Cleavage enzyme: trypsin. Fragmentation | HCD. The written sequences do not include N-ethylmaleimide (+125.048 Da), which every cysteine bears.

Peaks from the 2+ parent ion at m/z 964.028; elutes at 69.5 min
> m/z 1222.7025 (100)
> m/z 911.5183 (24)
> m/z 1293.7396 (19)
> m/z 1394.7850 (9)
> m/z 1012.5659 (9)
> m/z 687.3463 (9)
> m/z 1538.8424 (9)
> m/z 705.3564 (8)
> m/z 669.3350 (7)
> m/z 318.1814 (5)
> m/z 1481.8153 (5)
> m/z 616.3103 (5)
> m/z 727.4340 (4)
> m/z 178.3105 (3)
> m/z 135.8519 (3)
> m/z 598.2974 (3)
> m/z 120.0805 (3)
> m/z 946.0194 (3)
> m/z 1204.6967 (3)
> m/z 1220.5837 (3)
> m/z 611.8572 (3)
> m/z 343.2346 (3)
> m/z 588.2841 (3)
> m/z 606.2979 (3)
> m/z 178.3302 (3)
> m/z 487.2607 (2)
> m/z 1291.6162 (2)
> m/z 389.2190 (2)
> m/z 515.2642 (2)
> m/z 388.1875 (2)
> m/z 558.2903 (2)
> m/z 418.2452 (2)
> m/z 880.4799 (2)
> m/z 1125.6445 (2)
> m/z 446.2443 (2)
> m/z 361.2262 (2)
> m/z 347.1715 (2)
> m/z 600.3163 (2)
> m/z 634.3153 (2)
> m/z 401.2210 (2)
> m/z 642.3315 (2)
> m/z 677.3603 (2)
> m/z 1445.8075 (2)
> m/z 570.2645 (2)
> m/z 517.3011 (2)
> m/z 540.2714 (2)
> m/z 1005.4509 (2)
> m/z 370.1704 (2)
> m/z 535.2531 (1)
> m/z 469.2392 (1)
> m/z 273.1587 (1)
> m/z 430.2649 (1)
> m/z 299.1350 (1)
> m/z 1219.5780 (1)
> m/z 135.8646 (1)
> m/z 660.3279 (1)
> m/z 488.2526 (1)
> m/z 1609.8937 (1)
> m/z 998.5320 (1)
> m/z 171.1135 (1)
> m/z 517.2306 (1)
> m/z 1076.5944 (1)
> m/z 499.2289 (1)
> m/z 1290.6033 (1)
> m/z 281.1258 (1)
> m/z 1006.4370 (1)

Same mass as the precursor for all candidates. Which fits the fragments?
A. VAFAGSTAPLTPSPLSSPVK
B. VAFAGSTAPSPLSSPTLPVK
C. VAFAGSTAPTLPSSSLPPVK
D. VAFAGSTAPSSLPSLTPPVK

A, which is VAFAGSTAPLTPSPLSSPVK.

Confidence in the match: confident
Annotated peaks: 343.2346 [y3], 430.2649 [y4], 517.3011 [y5], 727.4340 [y7], 911.5183 [y9], 1012.5659 [y10], 1125.6445 [y11], 1222.7025 [y12], 611.8572 [y12(2+)], 1293.7396 [y13], 1394.7850 [y14], 1481.8153 [y15], 1538.8424 [y16], 1609.8937 [y17], 171.1135 [b2], 318.1814 [b3], 389.2190 [b4], 446.2443 [b5], 634.3153 [b7], 705.3564 [b8], 1204.6967 [y12-18], 515.2642 [b6-18], 616.3103 [b7-18], 687.3463 [b8-18], 998.5320 [b11-18], 361.2262 [a4], 418.2452 [a5], 677.3603 [a8], 347.1715 [internal AFAG], 120.0805 [imm. F]